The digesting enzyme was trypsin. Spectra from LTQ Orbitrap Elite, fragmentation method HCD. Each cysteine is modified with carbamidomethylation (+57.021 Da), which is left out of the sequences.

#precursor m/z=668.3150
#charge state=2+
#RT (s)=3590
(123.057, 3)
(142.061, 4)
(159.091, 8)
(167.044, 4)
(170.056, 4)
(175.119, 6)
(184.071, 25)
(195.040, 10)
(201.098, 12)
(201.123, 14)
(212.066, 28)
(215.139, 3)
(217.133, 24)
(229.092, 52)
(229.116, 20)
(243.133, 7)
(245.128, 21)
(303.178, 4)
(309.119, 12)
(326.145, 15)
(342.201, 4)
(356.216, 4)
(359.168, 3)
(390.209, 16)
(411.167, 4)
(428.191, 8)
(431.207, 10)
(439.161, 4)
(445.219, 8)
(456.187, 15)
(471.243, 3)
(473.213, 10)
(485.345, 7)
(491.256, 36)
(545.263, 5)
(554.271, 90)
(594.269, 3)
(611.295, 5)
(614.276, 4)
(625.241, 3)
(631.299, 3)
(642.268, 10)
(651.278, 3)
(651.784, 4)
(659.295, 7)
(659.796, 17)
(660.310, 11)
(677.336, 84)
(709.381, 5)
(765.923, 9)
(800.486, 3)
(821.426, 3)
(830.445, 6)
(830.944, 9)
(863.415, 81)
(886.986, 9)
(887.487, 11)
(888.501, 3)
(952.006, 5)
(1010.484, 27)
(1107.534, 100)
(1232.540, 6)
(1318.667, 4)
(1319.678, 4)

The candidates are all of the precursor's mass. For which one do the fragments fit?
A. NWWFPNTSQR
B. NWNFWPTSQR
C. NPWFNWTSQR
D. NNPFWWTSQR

D

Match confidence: 99%
Identified fragments:
159.091	Imm-W
175.119	y1
201.098	a2
212.066	b2-NH3
217.133	internal-PF-CO
229.092	b2
245.128	internal-PF
303.178	y2
309.119	b3-NH3
326.145	b3
359.168	internal-NPF
390.209	y3
431.207	internal-PFW
445.219	a4
456.187	b4-NH3
473.213	b4
491.256	y4
545.263	y8-H2O++
554.271	y8++
611.295	y9++
631.299	a5
642.268	b5-NH3
659.295	b5
659.796	p-NH3++
660.310	y5-NH3
677.336	y5
863.415	y6
1010.484	y7
1107.534	y8
Probable co-eluting peptide: VEIELVTNSSESLDPIKK, charge 3, m/z 667.70; its peaks: b2 229.116, b3 342.201, b4 471.243, y4 485.345, y7 800.486